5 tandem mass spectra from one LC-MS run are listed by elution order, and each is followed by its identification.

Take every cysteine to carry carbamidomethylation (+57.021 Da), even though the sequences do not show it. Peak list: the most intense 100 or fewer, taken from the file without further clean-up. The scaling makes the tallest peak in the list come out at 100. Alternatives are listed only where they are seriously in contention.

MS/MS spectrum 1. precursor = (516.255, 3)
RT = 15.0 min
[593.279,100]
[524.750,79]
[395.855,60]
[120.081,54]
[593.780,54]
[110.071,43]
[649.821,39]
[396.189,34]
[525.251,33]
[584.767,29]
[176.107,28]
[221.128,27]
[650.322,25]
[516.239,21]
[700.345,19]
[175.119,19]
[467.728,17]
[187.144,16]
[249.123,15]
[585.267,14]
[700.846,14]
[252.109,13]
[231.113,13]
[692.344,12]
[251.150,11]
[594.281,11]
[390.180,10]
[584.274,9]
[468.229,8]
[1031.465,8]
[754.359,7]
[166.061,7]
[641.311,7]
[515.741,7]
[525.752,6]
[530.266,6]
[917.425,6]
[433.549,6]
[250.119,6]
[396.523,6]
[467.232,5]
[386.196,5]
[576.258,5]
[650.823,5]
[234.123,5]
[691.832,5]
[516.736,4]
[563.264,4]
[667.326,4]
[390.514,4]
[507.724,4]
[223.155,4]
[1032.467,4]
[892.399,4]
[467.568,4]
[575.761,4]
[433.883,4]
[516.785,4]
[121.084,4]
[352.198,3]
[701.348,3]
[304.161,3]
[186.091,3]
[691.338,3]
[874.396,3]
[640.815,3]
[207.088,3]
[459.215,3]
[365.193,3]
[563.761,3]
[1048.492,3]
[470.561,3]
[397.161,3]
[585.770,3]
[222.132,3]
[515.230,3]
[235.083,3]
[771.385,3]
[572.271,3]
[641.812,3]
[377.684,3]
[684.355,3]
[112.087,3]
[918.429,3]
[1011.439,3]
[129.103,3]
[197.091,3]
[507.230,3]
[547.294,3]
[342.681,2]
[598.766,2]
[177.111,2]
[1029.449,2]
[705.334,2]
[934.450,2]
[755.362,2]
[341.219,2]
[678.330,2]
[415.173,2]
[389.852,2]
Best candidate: FTIHNYSHSRER 0.99
Peaks accounted for:
110.07,imm(H)
112.09,imm(R-NH3)
120.08,imm(F)
121.08,imm(F) 13C
175.12,y1
221.13,a2
222.13,a2 13C
223.16,internal IH-CO
231.11,b2-H2O
249.12,b2
251.15,internal IH
252.11,internal HN
304.16,y2
342.68,y5^2+
352.20,internal TIH
365.19,internal IHN
377.68,y6-NH3^2+
386.20,y6^2+
395.86,y9^3+
396.19,y9^3+ 13C
396.52,y9^3+ 13C2
415.17,internal HNY
433.55,y10^3+
433.88,y10^3+ 13C
459.22,y7-NH3^2+
467.23,y11^3+
467.57,y11^3+ 13C
467.73,y7^2+
468.23,internal SHSR
524.75,y8^2+
525.25,y8^2+ 13C
525.75,y8^2+ 13C2
530.27,y4-NH3
547.29,y4
584.27,y9-H2O^2+
584.77,y9-NH3^2+
585.27,y9-NH3^2+ 13C
585.77,y9-NH3^2+ 13C2
593.28,y9^2+
593.78,y9^2+ 13C
594.28,y9^2+ 13C2
640.82,y10-H2O^2+
641.31,y10-NH3^2+
641.81,y10-NH3^2+ 13C
649.82,y10^2+
650.32,y10^2+ 13C
650.82,y10^2+ 13C2
667.33,y5-NH3
684.36,y5
691.34,y11-H2O^2+
691.83,y11-NH3^2+
700.35,y11^2+
700.85,y11^2+ 13C
701.35,y11^2+ 13C2
754.36,y6-NH3
755.36,y6-NH3 13C
771.39,y6
917.43,y7-NH3
918.43,y7-NH3 13C
934.45,y7
1031.47,y8-NH3
1032.47,y8-NH3 13C
1048.49,y8

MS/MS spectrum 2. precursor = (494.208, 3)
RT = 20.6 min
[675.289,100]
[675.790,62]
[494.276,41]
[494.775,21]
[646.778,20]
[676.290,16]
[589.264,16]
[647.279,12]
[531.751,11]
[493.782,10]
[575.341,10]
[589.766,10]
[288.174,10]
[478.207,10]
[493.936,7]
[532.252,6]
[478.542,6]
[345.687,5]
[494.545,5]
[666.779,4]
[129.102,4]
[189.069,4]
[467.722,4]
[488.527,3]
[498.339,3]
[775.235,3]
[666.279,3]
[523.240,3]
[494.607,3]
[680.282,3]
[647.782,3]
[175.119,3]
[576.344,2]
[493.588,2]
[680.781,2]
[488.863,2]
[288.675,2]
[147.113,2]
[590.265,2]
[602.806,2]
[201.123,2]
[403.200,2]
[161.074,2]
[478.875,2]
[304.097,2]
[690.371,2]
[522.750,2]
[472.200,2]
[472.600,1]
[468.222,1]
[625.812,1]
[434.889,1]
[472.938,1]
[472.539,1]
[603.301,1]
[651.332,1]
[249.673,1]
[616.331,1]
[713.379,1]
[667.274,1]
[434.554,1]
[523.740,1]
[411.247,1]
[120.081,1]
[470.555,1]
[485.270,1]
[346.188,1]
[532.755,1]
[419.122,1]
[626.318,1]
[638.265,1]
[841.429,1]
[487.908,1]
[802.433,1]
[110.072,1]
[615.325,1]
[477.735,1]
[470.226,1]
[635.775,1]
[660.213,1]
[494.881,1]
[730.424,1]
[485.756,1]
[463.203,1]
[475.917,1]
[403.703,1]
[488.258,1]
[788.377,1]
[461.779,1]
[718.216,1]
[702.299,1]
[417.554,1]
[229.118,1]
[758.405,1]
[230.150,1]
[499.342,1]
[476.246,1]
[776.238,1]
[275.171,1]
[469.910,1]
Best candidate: MGDDQEDDFPRR 0.99
Peaks accounted for:
120.08,imm(F)
161.07,a2
175.12,y1
189.07,b2
288.17,y4^2+
288.68,y4^2+ 13C
304.10,b3
345.69,y5^2+
346.19,y5^2+ 13C
403.20,y6^2+
403.70,y6^2+ 13C
411.25,y3-NH3
419.12,b4
467.72,y7^2+
468.22,y7^2+ 13C
522.75,y8-H2O^2+
523.24,y8-NH3^2+
523.74,y8-NH3^2+ 13C
531.75,y8^2+
532.25,y8^2+ 13C
532.76,y8^2+ 13C2
575.34,y4
576.34,y4 13C
589.26,y9^2+
589.77,y9^2+ 13C
590.27,y9^2+ 13C2
638.27,y10-NH3^2+
646.78,y10^2+
647.28,y10^2+ 13C
647.78,y10^2+ 13C2
666.28,y11-H2O^2+
666.78,y11-NH3^2+
675.29,y11^2+
675.79,y11^2+ 13C
676.29,y11^2+ 13C2
690.37,y5

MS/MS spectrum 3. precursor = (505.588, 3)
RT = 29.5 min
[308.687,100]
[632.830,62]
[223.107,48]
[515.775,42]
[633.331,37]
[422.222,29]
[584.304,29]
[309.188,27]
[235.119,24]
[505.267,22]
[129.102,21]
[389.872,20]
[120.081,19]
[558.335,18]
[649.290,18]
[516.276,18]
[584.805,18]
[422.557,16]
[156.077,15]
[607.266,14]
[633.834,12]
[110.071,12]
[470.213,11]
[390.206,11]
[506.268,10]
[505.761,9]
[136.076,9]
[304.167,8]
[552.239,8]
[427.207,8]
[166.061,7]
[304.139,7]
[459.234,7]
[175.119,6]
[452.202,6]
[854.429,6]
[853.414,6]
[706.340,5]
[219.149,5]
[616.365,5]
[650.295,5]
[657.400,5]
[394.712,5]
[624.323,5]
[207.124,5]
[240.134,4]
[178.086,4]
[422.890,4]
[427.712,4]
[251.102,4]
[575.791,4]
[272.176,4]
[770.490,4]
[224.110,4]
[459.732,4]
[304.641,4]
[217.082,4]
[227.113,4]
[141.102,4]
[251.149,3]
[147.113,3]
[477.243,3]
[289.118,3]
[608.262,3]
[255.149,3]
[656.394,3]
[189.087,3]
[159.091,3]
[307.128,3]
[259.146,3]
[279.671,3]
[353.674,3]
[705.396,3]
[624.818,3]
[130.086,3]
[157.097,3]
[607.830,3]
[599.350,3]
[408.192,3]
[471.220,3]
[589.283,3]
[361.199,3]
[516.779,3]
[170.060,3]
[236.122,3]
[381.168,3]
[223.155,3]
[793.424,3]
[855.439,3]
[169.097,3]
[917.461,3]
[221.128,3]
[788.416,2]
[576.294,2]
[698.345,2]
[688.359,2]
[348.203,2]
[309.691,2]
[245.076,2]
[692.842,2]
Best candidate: SYPHLEGDVRWR 0.99
Peaks accounted for:
110.07,imm(H)
136.08,imm(Y)
159.09,imm(W)
175.12,y1
207.12,internal PH-CO
223.11,a2
223.16,internal HL-CO
224.11,a2 13C
235.12,internal PH
236.12,internal PH 13C
251.10,b2
251.15,internal HL
308.69,y4^2+
309.19,y4^2+ 13C
309.69,y4^2+ 13C2
348.20,internal PHL
361.20,y2
389.87,y9^3+
390.21,y9^3+ 13C
394.71,y6^2+
422.22,y10^3+
422.56,y10^3+ 13C
422.89,y10^3+ 13C2
459.23,y7^2+
459.73,y7^2+ 13C
477.24,internal PHLE
515.78,y8^2+
516.28,y8^2+ 13C
516.78,y8^2+ 13C2
575.79,y9-NH3^2+
576.29,y9-NH3^2+ 13C
584.30,y9^2+
584.81,y9^2+ 13C
616.37,y4
624.32,y10-NH3^2+
632.83,y10^2+
633.33,y10^2+ 13C
633.83,y10^2+ 13C2
649.29,internal PHLEGD
650.30,internal PHLEGD 13C
788.42,y6
917.46,y7

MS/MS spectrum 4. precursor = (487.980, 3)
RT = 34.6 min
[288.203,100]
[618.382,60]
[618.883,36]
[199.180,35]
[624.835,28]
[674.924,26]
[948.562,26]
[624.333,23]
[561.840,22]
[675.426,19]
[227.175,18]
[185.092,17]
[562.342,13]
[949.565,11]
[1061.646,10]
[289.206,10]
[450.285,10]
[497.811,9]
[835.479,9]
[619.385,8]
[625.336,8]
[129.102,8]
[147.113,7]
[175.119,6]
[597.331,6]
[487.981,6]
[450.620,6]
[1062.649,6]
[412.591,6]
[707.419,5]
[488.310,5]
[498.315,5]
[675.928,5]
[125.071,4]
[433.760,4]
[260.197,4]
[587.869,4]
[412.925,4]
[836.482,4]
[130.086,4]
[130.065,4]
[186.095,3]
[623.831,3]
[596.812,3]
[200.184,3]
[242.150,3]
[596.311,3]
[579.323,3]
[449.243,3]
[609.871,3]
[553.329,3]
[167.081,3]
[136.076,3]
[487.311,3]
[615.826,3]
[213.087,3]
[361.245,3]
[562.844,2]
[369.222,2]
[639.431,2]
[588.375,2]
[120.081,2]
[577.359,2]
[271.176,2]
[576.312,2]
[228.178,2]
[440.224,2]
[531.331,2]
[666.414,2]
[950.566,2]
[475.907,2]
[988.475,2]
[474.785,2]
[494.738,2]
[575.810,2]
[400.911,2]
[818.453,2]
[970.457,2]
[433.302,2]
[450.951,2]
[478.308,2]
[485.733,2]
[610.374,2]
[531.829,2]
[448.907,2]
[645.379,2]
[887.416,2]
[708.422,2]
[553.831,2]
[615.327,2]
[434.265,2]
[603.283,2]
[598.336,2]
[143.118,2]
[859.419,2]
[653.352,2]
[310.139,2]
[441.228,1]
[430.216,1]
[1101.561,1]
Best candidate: ILLQKLRPPDIR 0.99
Peaks accounted for:
175.12,y1
185.09,internal PD-CO
186.10,internal PD-CO 13C
199.18,a2
200.18,a2 13C
213.09,internal PD
227.18,b2
228.18,b2 13C
242.15,internal LQ
271.18,y2-NH3
288.20,y2
289.21,y2 13C
310.14,internal PPD
412.59,y10^3+
412.93,y10^3+ 13C
433.30,b7^2+
433.76,y7^2+
434.27,y7^2+ 13C
450.29,y11^3+
450.62,y11^3+ 13C
450.95,y11^3+ 13C2
487.98,prec^3+
497.81,y8^2+
498.32,y8^2+ 13C
553.33,y9-NH3^2+
553.83,y9-NH3^2+ 13C
561.84,y9^2+
562.34,y9^2+ 13C
562.84,y9^2+ 13C2
579.32,y5-H2O
587.87,b10^2+
588.38,b10^2+ 13C
597.33,y5
598.34,y5 13C
609.87,y10-NH3^2+
610.37,y10-NH3^2+ 13C
618.38,y10^2+
618.88,y10^2+ 13C
619.39,y10^2+ 13C2
666.41,y11-NH3^2+
674.92,y11^2+
675.43,y11^2+ 13C
675.93,y11^2+ 13C2

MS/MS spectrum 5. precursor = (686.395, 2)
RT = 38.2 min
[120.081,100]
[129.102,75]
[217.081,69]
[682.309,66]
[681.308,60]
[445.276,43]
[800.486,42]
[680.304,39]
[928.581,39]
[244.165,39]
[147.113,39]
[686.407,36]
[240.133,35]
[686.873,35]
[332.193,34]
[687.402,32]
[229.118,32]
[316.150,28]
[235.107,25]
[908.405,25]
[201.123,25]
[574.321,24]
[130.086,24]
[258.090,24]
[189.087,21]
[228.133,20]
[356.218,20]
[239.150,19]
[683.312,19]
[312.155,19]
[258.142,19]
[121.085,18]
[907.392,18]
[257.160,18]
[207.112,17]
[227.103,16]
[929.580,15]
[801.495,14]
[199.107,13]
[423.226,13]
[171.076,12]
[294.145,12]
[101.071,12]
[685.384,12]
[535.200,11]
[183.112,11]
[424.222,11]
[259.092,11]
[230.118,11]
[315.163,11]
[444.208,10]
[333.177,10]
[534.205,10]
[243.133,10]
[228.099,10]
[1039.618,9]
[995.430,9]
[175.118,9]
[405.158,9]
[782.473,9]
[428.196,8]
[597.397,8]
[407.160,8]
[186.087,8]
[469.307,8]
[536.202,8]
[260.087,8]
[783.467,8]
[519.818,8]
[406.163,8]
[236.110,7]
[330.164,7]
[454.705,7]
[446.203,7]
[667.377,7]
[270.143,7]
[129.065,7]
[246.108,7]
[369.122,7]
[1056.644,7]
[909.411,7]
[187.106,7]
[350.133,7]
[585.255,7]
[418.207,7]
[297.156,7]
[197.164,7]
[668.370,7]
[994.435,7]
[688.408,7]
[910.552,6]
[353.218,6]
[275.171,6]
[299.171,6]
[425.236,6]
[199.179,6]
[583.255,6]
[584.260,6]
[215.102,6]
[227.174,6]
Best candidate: TDVQKLLELGQK 0.99
Peaks accounted for:
101.07,imm(Q)
129.10,y1-H2O
130.09,y1-NH3
147.11,y1
189.09,a2
217.08,b2
257.16,y2-H2O
258.14,y2-NH3
275.17,y2
299.17,internal LGQ
315.16,y3-NH3
316.15,b3
332.19,y3
356.22,internal LLE
444.21,b4
445.28,y4
519.82,y9-H2O^2+
574.32,y5
667.38,b6-H2O
782.47,y7-H2O
800.49,y7
801.50,y7 13C
928.58,y8
929.58,y8 13C
1039.62,y9-NH3
1056.64,y9

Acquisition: Sample conditions: run type: standard. Peptide fragmentation: HCD. Origin: chemical peptide synthesis.